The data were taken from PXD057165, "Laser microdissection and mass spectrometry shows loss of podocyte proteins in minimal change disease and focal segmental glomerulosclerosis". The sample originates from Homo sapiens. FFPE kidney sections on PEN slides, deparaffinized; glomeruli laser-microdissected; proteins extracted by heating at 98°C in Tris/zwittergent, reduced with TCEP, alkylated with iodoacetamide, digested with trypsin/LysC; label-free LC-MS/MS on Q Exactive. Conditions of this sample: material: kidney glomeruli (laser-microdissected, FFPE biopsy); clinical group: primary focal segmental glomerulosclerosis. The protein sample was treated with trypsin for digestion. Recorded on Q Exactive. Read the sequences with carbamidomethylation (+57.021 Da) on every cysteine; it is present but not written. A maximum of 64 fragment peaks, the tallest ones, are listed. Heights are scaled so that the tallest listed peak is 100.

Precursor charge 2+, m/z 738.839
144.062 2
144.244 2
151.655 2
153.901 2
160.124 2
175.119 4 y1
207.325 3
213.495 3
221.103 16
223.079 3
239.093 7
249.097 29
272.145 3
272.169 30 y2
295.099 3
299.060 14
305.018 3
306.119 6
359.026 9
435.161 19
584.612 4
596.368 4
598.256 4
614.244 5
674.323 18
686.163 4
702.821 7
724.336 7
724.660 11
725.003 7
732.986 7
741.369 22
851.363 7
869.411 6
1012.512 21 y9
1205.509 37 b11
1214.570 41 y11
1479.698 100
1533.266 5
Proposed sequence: FDSDAASPREEPR, probability 90%
PTMs: none | Matched intensity: 28% | Backbone bonds with an ion: 4 of 12 | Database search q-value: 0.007 | Organism: Homo sapiens | Stretches of unproven order: F1-D2, S3-D4, A5-E11